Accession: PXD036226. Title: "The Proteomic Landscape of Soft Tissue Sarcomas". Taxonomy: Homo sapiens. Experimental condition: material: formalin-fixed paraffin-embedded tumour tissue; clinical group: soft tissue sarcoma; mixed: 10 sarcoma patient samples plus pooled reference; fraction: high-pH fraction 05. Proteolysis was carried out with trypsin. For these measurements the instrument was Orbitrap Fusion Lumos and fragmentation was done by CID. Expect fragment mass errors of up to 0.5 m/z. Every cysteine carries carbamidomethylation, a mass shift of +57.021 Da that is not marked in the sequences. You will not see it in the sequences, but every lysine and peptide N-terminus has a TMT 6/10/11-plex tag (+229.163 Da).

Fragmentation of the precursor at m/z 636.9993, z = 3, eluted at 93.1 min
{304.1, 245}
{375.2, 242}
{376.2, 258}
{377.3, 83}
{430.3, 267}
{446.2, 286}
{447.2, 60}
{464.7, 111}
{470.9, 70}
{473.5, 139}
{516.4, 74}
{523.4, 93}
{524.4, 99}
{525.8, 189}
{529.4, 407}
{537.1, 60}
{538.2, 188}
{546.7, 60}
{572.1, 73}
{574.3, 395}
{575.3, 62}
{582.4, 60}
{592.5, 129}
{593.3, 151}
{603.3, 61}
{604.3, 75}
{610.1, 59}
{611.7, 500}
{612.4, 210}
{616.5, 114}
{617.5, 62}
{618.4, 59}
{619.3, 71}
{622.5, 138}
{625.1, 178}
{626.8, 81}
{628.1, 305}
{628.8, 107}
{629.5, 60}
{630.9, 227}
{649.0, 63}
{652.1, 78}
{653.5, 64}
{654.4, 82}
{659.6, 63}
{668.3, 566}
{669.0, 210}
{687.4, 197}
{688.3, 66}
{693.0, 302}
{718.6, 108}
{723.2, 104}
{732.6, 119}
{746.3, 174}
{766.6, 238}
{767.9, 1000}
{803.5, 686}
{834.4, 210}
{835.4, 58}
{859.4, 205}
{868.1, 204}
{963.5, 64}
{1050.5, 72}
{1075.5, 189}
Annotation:
767.9,b(11)++
803.5,b(12)++
668.3,b(9)++
611.7,b(8)++
529.4,b(7)-H2O++
574.3,y(5)
446.2,y(4)
304.1,y(2)
375.2,y(3)
630.9,precursor-H2O+++
834.4,y(7)
859.4,b(5)
868.1,b(13)++
687.4,y(6)
1075.5,b(7)
525.8,y(9)++
538.2,b(7)++
746.3,b(4)
732.6,b(10)++
1050.5,y(9)
688.3,y(6) M+1
963.5,y(8)
575.3,y(5) M+1
582.4,y(10)++
447.2,y(4) M+1
835.4,y(7) M+1
Sequence: QMEQISQ[Deamidated]FLQAAER 99%
Formula: C79[13C]4H134N21[15N]O27S | Calculated monoisotopic mass: 1907.9614 Da | Bond coverage: 10 of 13 | From protein: Transgelin-2 (TAGLN2, P37802) | Organism: Homo sapiens | Neutral mass: 1907.976 Da